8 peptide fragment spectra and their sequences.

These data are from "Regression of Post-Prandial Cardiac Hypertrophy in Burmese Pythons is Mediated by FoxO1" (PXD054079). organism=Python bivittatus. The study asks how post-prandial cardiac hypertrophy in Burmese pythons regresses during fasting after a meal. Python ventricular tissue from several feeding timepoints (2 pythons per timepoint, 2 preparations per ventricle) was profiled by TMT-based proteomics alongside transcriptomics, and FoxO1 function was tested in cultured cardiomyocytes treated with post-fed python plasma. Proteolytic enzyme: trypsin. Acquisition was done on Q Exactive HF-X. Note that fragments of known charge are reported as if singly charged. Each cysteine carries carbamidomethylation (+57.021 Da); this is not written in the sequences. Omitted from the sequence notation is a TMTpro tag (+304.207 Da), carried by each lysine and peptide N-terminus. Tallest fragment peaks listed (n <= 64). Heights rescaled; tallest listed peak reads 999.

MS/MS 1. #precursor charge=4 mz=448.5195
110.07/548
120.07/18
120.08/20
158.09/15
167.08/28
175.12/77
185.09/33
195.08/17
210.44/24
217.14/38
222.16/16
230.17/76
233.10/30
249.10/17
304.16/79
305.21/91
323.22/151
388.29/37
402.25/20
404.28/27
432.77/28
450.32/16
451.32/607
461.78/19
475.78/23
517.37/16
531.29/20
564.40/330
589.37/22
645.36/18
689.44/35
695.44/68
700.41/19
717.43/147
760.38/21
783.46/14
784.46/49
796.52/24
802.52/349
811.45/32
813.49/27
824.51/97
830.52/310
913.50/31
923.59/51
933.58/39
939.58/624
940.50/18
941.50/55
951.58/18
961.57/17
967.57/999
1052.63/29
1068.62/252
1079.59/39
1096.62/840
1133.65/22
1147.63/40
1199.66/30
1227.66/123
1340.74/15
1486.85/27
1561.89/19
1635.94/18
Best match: RQQLHEMLK, probability 0.99
Modifications: only the fixed ones
Formula: C66[13C]14H137N19[15N]4O20S
Error: +0.4 ppm
Species: Python bivittatus
Peak annotations:
110.07/548 = immonium H
120.07/18 = n/a
120.08/20 = n/a
158.09/15 = n/a
167.08/28 = n/a
175.12/77 = n/a
185.09/33 = n/a
195.08/17 = n/a
210.44/24 = n/a
217.14/38 = n/a
222.16/16 = n/a
230.17/76 = n/a
233.10/30 = n/a
249.10/17 = n/a
304.16/79 = n/a
305.21/91 = tag ion
323.22/151 = n/a
388.29/37 = n/a
402.25/20 = n/a
404.28/27 = n/a
432.77/28 = n/a
450.32/16 = n/a
451.32/607 = y1
461.78/19 = n/a
475.78/23 = b5-NH3++
517.37/16 = n/a
531.29/20 = n/a
564.40/330 = y2
589.37/22 = b2
645.36/18 = n/a
689.44/35 = a3
695.44/68 = y3
700.41/19 = b3-NH3
717.43/147 = b3
760.38/21 = n/a
783.46/14 = n/a
784.46/49 = n/a
796.52/24 = n/a
802.52/349 = a4
811.45/32 = n/a
813.49/27 = b4-NH3
824.51/97 = n/a
830.52/310 = b4
913.50/31 = n/a
923.59/51 = n/a
933.58/39 = n/a
939.58/624 = a5
940.50/18 = n/a
941.50/55 = n/a
951.58/18 = n/a
961.57/17 = n/a
967.57/999 = b5
1052.63/29 = n/a
1068.62/252 = a6
1079.59/39 = b6-NH3
1096.62/840 = b6
1133.65/22 = n/a
1147.63/40 = n/a
1199.66/30 = a7
1227.66/123 = b7
1340.74/15 = b8
1486.85/27 = n/a
1561.89/19 = n/a
1635.94/18 = n/a

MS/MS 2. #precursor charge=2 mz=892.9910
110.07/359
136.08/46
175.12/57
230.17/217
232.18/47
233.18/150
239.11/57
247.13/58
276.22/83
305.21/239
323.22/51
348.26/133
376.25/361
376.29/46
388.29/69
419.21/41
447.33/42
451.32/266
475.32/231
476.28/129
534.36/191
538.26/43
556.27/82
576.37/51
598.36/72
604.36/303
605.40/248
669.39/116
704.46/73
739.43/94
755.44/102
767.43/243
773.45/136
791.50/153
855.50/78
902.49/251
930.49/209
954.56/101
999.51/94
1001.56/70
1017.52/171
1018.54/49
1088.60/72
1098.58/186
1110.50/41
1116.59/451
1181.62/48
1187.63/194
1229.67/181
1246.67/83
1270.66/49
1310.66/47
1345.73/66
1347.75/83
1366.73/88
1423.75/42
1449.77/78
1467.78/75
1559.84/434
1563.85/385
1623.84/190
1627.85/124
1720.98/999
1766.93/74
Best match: AVEYYSVAM(+15.99)K, probability 0.99
Modifications: oxidation on M9
Formula: C69[13C]14H131N13[15N]4O23S
Error: -0.1 ppm
Species: Python bivittatus
Peak annotations:
110.07/359 = n/a
136.08/46 = immonium Y
175.12/57 = n/a
230.17/217 = n/a
232.18/47 = n/a
233.18/150 = n/a
239.11/57 = n/a
247.13/58 = n/a
276.22/83 = n/a
305.21/239 = tag ion
323.22/51 = n/a
348.26/133 = a1
376.25/361 = b1
376.29/46 = n/a
388.29/69 = n/a
419.21/41 = n/a
447.33/42 = a2
451.32/266 = y1
475.32/231 = b2
476.28/129 = n/a
534.36/191 = y2-CH4SO
538.26/43 = n/a
556.27/82 = n/a
576.37/51 = a3
598.36/72 = y2
604.36/303 = b3
605.40/248 = y3-CH4SO
669.39/116 = y3
704.46/73 = y4-CH4SO
739.43/94 = a4
755.44/102 = n/a
767.43/243 = b4
773.45/136 = n/a
791.50/153 = y5-CH4SO
855.50/78 = y5
902.49/251 = a5
930.49/209 = b5
954.56/101 = y6-CH4SO
999.51/94 = b6-H2O
1001.56/70 = n/a
1017.52/171 = b6
1018.54/49 = n/a
1088.60/72 = a7
1098.58/186 = b7-H2O
1110.50/41 = n/a
1116.59/451 = b7
1181.62/48 = y7
1187.63/194 = b8
1229.67/181 = n/a
1246.67/83 = y8-CH4SO
1270.66/49 = b9-CH4SO
1310.66/47 = y8
1345.73/66 = y9-CH4SO
1347.75/83 = n/a
1366.73/88 = n/a
1423.75/42 = n/a
1449.77/78 = n/a
1467.78/75 = n/a
1559.84/434 = n/a
1563.85/385 = n/a
1623.84/190 = n/a
1627.85/124 = n/a
1720.98/999 = n/a
1766.93/74 = n/a

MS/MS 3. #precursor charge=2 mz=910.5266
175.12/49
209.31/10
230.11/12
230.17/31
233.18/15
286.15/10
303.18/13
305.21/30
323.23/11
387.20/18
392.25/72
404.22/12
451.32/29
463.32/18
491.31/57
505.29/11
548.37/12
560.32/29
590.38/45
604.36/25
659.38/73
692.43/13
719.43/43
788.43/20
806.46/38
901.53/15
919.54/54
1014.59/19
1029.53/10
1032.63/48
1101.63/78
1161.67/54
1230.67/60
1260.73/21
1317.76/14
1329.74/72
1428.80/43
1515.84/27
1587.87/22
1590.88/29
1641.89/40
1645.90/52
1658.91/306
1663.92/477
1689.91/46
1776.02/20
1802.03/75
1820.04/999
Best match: SVVESLLEVGVTQR, probability 0.99
Modifications: only the fixed ones
Formula: C73[13C]7H139N19[15N]2O26
Error: +0.6 ppm
Species: Python bivittatus
Peak annotations:
175.12/49 = y1
209.31/10 = n/a
230.11/12 = n/a
230.17/31 = n/a
233.18/15 = n/a
286.15/10 = y2-NH3
303.18/13 = y2
305.21/30 = tag ion
323.23/11 = n/a
387.20/18 = y3-NH3
392.25/72 = b1
404.22/12 = y3
451.32/29 = n/a
463.32/18 = a2
491.31/57 = b2
505.29/11 = n/a
548.37/12 = n/a
560.32/29 = y5
590.38/45 = b3
604.36/25 = n/a
659.38/73 = y6
692.43/13 = n/a
719.43/43 = b4
788.43/20 = y7
806.46/38 = b5
901.53/15 = n/a
919.54/54 = b6
1014.59/19 = y9
1029.53/10 = n/a
1032.63/48 = b7
1101.63/78 = y10
1161.67/54 = b8
1230.67/60 = y11
1260.73/21 = b9
1317.76/14 = b10
1329.74/72 = y12
1428.80/43 = y13
1515.84/27 = n/a
1587.87/22 = n/a
1590.88/29 = n/a
1641.89/40 = n/a
1645.90/52 = n/a
1658.91/306 = n/a
1663.92/477 = n/a
1689.91/46 = n/a
1776.02/20 = n/a
1802.03/75 = n/a
1820.04/999 = p

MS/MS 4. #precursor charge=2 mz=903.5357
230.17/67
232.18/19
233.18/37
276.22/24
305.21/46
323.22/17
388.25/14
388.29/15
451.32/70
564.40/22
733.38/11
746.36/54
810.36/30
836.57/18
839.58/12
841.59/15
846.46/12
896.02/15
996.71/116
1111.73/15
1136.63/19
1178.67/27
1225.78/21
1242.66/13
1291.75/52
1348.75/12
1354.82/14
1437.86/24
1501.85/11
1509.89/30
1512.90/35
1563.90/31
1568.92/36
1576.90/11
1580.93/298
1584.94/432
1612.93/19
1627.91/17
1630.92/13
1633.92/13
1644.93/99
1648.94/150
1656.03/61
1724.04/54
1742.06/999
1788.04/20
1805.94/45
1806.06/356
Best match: M(+15.99)ENDKLK, probability 0.90
Modifications: oxidation on M1
Formula: C60[13C]21H139N13[15N]6O23S
Error: +1.7 ppm
Species: Python bivittatus
Peak annotations:
230.17/67 = n/a
232.18/19 = n/a
233.18/37 = n/a
276.22/24 = n/a
305.21/46 = tag ion
323.22/17 = n/a
388.25/14 = n/a
388.29/15 = n/a
451.32/70 = y1
564.40/22 = y2
733.38/11 = n/a
746.36/54 = b4-CH4SO
810.36/30 = b4
836.57/18 = n/a
839.58/12 = n/a
841.59/15 = n/a
846.46/12 = n/a
896.02/15 = n/a
996.71/116 = y3
1111.73/15 = y4
1136.63/19 = n/a
1178.67/27 = b5-CH4SO
1225.78/21 = y5
1242.66/13 = b5
1291.75/52 = b6-CH4SO
1348.75/12 = n/a
1354.82/14 = y6
1437.86/24 = n/a
1501.85/11 = n/a
1509.89/30 = n/a
1512.90/35 = n/a
1563.90/31 = n/a
1568.92/36 = n/a
1576.90/11 = n/a
1580.93/298 = n/a
1584.94/432 = n/a
1612.93/19 = n/a
1627.91/17 = n/a
1630.92/13 = n/a
1633.92/13 = n/a
1644.93/99 = n/a
1648.94/150 = n/a
1656.03/61 = n/a
1724.04/54 = n/a
1742.06/999 = n/a
1788.04/20 = n/a
1805.94/45 = n/a
1806.06/356 = p

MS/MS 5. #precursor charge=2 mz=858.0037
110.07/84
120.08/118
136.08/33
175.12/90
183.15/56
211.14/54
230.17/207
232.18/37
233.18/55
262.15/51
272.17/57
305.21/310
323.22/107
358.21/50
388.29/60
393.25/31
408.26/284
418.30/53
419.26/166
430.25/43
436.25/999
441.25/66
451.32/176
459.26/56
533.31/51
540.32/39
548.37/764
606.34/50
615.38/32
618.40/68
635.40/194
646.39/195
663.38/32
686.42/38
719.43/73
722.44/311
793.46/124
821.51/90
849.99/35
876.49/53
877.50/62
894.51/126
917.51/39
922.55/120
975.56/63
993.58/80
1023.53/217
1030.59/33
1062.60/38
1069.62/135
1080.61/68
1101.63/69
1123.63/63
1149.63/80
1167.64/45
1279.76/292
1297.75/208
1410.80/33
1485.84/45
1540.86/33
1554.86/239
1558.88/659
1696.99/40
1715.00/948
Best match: MPIFTVSSPK, probability 0.99
Modifications: only the fixed ones
Formula: C67[13C]14H133N13[15N]4O20S
Error: -3.3 ppm
Species: Python bivittatus
Peak annotations:
110.07/84 = n/a
120.08/118 = immonium F
136.08/33 = n/a
175.12/90 = n/a
183.15/56 = internal-PI-CO
211.14/54 = internal-PI
230.17/207 = n/a
232.18/37 = n/a
233.18/55 = n/a
262.15/51 = n/a
272.17/57 = n/a
305.21/310 = tag ion
323.22/107 = n/a
358.21/50 = internal-PIF
388.29/60 = n/a
393.25/31 = n/a
408.26/284 = a1
418.30/53 = n/a
419.26/166 = n/a
430.25/43 = n/a
436.25/999 = b1
441.25/66 = n/a
451.32/176 = y1
459.26/56 = internal-PIFT
533.31/51 = b2
540.32/39 = n/a
548.37/764 = y2
606.34/50 = n/a
615.38/32 = n/a
618.40/68 = a3
635.40/194 = y3
646.39/195 = b3
663.38/32 = n/a
686.42/38 = n/a
719.43/73 = n/a
722.44/311 = y4
793.46/124 = b4
821.51/90 = y5
849.99/35 = n/a
876.49/53 = b5-H2O
877.50/62 = n/a
894.51/126 = b5
917.51/39 = n/a
922.55/120 = y6
975.56/63 = b6-H2O
993.58/80 = b6
1023.53/217 = n/a
1030.59/33 = n/a
1062.60/38 = b7-H2O
1069.62/135 = y7
1080.61/68 = b7
1101.63/69 = n/a
1123.63/63 = n/a
1149.63/80 = b8-H2O
1167.64/45 = b8
1279.76/292 = y9
1297.75/208 = n/a
1410.80/33 = n/a
1485.84/45 = n/a
1540.86/33 = n/a
1554.86/239 = n/a
1558.88/659 = n/a
1696.99/40 = n/a
1715.00/948 = p

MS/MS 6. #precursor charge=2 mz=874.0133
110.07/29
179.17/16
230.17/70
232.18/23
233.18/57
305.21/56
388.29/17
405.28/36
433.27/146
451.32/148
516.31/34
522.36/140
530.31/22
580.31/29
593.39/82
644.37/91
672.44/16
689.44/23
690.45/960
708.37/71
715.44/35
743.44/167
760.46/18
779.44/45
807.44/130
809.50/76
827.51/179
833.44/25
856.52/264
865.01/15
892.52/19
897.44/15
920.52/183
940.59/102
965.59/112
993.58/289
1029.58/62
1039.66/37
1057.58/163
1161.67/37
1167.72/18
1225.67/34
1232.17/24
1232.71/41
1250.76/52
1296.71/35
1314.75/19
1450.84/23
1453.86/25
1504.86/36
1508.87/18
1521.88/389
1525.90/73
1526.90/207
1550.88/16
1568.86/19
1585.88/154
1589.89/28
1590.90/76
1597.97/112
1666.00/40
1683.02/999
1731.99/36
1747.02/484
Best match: QM(+15.99)QVLHPAAK, probability 0.99
Modifications: oxidation on M2
Formula: C65[13C]14H133N17[15N]4O20S
Error: +0.7 ppm
Species: Python bivittatus
Peak annotations:
110.07/29 = immonium H
179.17/16 = n/a
230.17/70 = n/a
232.18/23 = n/a
233.18/57 = n/a
305.21/56 = tag ion
388.29/17 = n/a
405.28/36 = a1
433.27/146 = b1
451.32/148 = y1
516.31/34 = b2-CH4SO
522.36/140 = y2
530.31/22 = n/a
580.31/29 = b2
593.39/82 = y3
644.37/91 = b3-CH4SO
672.44/16 = y4-H2O
689.44/23 = n/a
690.45/960 = y4
708.37/71 = b3
715.44/35 = n/a
743.44/167 = b4-CH4SO
760.46/18 = n/a
779.44/45 = a4
807.44/130 = b4
809.50/76 = n/a
827.51/179 = y5
833.44/25 = n/a
856.52/264 = b5-CH4SO
865.01/15 = p-H2O++
892.52/19 = a5
897.44/15 = n/a
920.52/183 = b5
940.59/102 = y6
965.59/112 = n/a
993.58/289 = b6-CH4SO
1029.58/62 = a6
1039.66/37 = y7
1057.58/163 = b6
1161.67/37 = b8-CH4SO
1167.72/18 = y8
1225.67/34 = b8
1232.17/24 = n/a
1232.71/41 = b9-CH4SO
1250.76/52 = y9-CH4SO
1296.71/35 = b9
1314.75/19 = y9
1450.84/23 = n/a
1453.86/25 = n/a
1504.86/36 = n/a
1508.87/18 = n/a
1521.88/389 = n/a
1525.90/73 = n/a
1526.90/207 = n/a
1550.88/16 = n/a
1568.86/19 = n/a
1585.88/154 = n/a
1589.89/28 = n/a
1590.90/76 = n/a
1597.97/112 = n/a
1666.00/40 = n/a
1683.02/999 = n/a
1731.99/36 = n/a
1747.02/484 = p

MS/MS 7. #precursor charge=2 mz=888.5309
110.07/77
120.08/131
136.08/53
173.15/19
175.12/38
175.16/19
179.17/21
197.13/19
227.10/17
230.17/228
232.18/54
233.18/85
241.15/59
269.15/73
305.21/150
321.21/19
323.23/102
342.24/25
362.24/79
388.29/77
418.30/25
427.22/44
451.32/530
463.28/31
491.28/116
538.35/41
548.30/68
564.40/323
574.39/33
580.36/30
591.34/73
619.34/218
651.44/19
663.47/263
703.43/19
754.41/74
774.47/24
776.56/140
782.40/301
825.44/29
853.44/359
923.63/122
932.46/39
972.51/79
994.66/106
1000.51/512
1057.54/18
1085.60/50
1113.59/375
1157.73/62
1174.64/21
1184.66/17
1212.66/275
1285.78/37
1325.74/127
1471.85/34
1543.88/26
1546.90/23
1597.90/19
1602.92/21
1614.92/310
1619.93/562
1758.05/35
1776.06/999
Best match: GEGAYAFIVLK, probability 0.99
Modifications: only the fixed ones
Formula: C72[13C]14H136N14[15N]4O21
Error: -0.3 ppm
Species: Python bivittatus
Peak annotations:
110.07/77 = n/a
120.08/131 = immonium F
136.08/53 = immonium Y
173.15/19 = n/a
175.12/38 = n/a
175.16/19 = n/a
179.17/21 = n/a
197.13/19 = n/a
227.10/17 = n/a
230.17/228 = n/a
232.18/54 = n/a
233.18/85 = n/a
241.15/59 = n/a
269.15/73 = n/a
305.21/150 = tag ion
321.21/19 = n/a
323.23/102 = n/a
342.24/25 = n/a
362.24/79 = b1
388.29/77 = n/a
418.30/25 = n/a
427.22/44 = n/a
451.32/530 = y1
463.28/31 = a2
491.28/116 = b2
538.35/41 = n/a
548.30/68 = b3
564.40/323 = y2
574.39/33 = n/a
580.36/30 = n/a
591.34/73 = a4
619.34/218 = b4
651.44/19 = n/a
663.47/263 = y3
703.43/19 = n/a
754.41/74 = a5
774.47/24 = n/a
776.56/140 = y4
782.40/301 = b5
825.44/29 = a6
853.44/359 = b6
923.63/122 = y5
932.46/39 = n/a
972.51/79 = a7
994.66/106 = y6
1000.51/512 = b7
1057.54/18 = n/a
1085.60/50 = a8
1113.59/375 = b8
1157.73/62 = y7
1174.64/21 = n/a
1184.66/17 = a9
1212.66/275 = b9
1285.78/37 = y9
1325.74/127 = b10
1471.85/34 = n/a
1543.88/26 = n/a
1546.90/23 = n/a
1597.90/19 = n/a
1602.92/21 = n/a
1614.92/310 = n/a
1619.93/562 = n/a
1758.05/35 = n/a
1776.06/999 = p

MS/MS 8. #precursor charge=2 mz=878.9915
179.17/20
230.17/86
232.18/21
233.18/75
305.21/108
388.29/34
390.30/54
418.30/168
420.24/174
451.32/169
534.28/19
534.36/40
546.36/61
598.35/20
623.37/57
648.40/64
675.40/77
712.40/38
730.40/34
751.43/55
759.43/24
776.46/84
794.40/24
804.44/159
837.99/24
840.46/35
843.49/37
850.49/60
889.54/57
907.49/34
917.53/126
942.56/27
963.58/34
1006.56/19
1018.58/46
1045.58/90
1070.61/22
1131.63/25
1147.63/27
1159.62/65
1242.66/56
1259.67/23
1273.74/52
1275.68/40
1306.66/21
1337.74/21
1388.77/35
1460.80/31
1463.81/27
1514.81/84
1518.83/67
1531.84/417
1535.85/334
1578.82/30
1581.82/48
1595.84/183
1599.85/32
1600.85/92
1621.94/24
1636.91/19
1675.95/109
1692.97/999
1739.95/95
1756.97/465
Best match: LQEEIQNM(+15.99)K, probability 0.99
Modifications: oxidation on M8
Formula: C63[13C]14H131N15[15N]4O24S
Error: -0.1 ppm
Species: Python bivittatus
Peak annotations:
179.17/20 = n/a
230.17/86 = n/a
232.18/21 = n/a
233.18/75 = n/a
305.21/108 = tag ion
388.29/34 = n/a
390.30/54 = a1
418.30/168 = b1
420.24/174 = n/a
451.32/169 = y1
534.28/19 = n/a
534.36/40 = y2-CH4SO
546.36/61 = b2
598.35/20 = y2
623.37/57 = n/a
648.40/64 = y3-CH4SO
675.40/77 = b3
712.40/38 = y3
730.40/34 = n/a
751.43/55 = n/a
759.43/24 = n/a
776.46/84 = y4-CH4SO
794.40/24 = n/a
804.44/159 = b4
837.99/24 = n/a
840.46/35 = y4
843.49/37 = n/a
850.49/60 = n/a
889.54/57 = y5-CH4SO
907.49/34 = n/a
917.53/126 = b5
942.56/27 = n/a
963.58/34 = n/a
1006.56/19 = n/a
1018.58/46 = y6-CH4SO
1045.58/90 = b6
1070.61/22 = n/a
1131.63/25 = a7
1147.63/27 = y7-CH4SO
1159.62/65 = b7
1242.66/56 = b8-CH4SO
1259.67/23 = n/a
1273.74/52 = n/a
1275.68/40 = y8-CH4SO
1306.66/21 = b8
1337.74/21 = n/a
1388.77/35 = n/a
1460.80/31 = n/a
1463.81/27 = n/a
1514.81/84 = n/a
1518.83/67 = n/a
1531.84/417 = n/a
1535.85/334 = n/a
1578.82/30 = n/a
1581.82/48 = n/a
1595.84/183 = n/a
1599.85/32 = n/a
1600.85/92 = n/a
1621.94/24 = n/a
1636.91/19 = n/a
1675.95/109 = n/a
1692.97/999 = n/a
1739.95/95 = n/a
1756.97/465 = p